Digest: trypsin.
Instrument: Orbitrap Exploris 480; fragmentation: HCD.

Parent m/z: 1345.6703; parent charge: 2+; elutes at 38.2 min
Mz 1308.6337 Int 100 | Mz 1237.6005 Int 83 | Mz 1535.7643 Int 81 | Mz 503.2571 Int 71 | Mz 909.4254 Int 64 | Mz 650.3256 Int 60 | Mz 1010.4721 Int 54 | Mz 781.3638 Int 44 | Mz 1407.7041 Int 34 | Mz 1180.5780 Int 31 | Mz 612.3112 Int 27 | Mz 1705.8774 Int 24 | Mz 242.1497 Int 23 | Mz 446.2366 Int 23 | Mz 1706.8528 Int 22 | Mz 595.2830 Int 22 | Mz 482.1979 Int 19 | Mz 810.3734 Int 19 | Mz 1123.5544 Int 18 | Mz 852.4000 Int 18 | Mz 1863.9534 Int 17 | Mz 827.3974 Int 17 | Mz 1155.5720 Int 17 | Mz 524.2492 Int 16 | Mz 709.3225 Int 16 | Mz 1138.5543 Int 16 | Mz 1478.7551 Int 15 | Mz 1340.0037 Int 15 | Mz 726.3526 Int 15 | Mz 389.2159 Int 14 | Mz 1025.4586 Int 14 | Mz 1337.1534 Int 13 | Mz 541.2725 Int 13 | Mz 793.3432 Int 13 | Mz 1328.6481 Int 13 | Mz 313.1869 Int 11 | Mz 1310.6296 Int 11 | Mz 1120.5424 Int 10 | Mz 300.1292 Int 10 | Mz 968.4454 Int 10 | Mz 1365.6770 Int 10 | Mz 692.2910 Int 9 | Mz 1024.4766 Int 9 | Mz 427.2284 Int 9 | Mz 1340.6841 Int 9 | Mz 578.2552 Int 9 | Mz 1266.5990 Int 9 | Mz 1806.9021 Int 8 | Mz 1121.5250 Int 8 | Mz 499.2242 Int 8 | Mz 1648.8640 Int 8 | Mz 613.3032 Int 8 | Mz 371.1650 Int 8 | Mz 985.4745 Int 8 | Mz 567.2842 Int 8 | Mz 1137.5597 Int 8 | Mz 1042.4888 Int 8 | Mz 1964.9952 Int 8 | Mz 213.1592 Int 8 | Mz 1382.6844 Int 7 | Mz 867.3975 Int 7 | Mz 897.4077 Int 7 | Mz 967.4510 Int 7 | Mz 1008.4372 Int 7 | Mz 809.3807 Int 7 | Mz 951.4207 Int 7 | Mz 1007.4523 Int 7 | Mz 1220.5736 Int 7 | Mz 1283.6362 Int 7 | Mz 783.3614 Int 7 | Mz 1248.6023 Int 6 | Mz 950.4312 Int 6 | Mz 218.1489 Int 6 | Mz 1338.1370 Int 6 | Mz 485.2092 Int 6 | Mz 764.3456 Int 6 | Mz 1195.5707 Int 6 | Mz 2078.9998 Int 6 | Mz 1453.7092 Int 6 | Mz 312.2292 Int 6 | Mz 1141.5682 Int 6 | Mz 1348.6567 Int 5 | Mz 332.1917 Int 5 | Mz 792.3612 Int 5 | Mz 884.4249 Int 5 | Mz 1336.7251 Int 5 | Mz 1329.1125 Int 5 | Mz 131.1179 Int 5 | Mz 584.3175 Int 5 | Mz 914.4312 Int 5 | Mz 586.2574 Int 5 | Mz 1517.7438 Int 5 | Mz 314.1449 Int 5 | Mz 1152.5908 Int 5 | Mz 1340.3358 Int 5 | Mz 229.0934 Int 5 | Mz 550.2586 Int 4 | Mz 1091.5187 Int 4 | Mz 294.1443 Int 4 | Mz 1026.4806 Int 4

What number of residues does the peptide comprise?
It contains 30 residues.

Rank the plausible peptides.
- IQANNANTGTGIGAVAGGLTGAMFGGGNAK, probability 0.98

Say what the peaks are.
y2+ (218.15) | internal-NN (229.09) | b2+ (242.15) | internal-ANN (300.13) | b3+ (313.19) | internal-QAN (314.14) | y3+ (332.19) | internal-ANNA (371.17) | y4+ (389.22) | b4+ (427.23) | y5+ (446.24) | y6+ (503.26) | b5-NH3+ (524.25) | b5+ (541.27) | a6+ (584.32) | b6-NH3+ (595.28) | b6+ (612.31) | y7+ (650.33) | b7-NH3+ (709.32) | b7+ (726.35) | y8-NH3+ (764.35) | y8+ (781.36) | b8-H2O+ (809.38) | b8-NH3+ (810.37) | b8+ (827.40) | y9+ (852.40) | b9-NH3+ (867.40) | b9+ (884.42) | y10+ (909.43) | b10-H2O+ (967.45) | b10-NH3+ (968.45) | b10+ (985.47) | y11+ (1010.47) | b11-H2O+ (1024.48) | b11-NH3+ (1025.46) | b11+ (1042.49) | y12+ (1123.55) | b12-H2O+ (1137.56) | b12-NH3+ (1138.55) | b12+ (1155.57) | y13+ (1180.58) | b13-NH3+ (1195.57) | y14-NH3+ (1220.57) | y14+ (1237.60) | b14-NH3+ (1266.60) | b14+ (1283.64) | y15+ (1308.63) | precursor-NH3++ (1337.15) | b15-NH3+ (1365.68) | b15+ (1382.68) | y16+ (1407.70) | y17+ (1478.76) | y18-H2O+ (1517.74) | y18+ (1535.76) | y19+ (1648.86) | y20+ (1705.88) | y21+ (1806.90) | y22+ (1863.95) | y23+ (1965.00) | y24+ (2079.00)

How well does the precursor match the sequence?
The m/z should be 1345.6694 in theory, so the error is +0.7 ppm.

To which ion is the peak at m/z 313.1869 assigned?
Peak at m/z 313.1869, assigned b3+: the first 3 residues (IQA), charge 1+.

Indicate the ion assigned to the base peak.
The peak at m/z 1308.6337 is y15+: the last 15 residues (AGGLTGAMFGGGNAK), charge 1+.